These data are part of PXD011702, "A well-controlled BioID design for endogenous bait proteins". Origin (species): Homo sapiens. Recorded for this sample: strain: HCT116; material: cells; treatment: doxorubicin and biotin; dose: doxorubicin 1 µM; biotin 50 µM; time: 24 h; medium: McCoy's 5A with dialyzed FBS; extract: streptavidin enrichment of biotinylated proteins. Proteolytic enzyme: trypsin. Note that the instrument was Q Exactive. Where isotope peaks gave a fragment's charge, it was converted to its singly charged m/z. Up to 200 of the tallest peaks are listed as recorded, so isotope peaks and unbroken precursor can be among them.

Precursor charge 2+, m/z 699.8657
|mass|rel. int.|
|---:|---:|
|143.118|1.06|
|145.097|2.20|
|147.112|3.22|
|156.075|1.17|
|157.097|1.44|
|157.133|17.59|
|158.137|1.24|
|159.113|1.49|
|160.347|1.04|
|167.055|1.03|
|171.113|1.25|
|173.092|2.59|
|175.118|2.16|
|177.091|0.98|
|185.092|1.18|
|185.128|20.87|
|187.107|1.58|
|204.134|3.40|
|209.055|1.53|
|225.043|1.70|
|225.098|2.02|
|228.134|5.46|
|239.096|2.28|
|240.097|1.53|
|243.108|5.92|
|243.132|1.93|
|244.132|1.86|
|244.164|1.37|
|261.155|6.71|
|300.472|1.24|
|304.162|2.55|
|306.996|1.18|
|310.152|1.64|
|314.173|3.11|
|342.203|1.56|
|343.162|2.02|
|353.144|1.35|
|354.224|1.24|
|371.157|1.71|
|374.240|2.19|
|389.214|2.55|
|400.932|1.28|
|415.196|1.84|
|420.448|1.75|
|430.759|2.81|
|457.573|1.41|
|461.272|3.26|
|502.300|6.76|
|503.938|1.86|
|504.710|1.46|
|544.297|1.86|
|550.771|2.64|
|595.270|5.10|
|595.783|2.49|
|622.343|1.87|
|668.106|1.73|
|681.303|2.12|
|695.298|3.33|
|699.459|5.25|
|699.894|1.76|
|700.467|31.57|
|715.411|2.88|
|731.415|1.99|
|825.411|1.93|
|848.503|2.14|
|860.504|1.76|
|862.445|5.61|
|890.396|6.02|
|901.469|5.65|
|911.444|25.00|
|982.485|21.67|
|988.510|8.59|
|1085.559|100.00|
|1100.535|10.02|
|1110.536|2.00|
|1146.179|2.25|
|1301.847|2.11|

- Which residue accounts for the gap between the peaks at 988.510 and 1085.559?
  A residue mass of 97.053, that of proline (P), matches the observed gap of 97.049.

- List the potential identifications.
  1. ALEPSGENVIQNK	99%

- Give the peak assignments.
  - y1+, 147.112
- internal PS-CO, 157.097
- a2+, 157.133
- a2+ M+1, 158.137
- internal PS, 185.092
- b2+, 185.128
- internal QN, 243.108
- internal LE, 243.132
- y2+, 261.155
- b3+, 314.173
- internal ENV, 343.162
- internal EPSG, 371.157
- y3+, 389.214
- y4+, 502.300
- y6+, 715.411
- y8+, 901.469
- y9+, 988.510
- y10+, 1085.559

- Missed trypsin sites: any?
  There are none.

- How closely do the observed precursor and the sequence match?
  The calculated value is m/z 699.8648, and the resulting error is +1.3 ppm.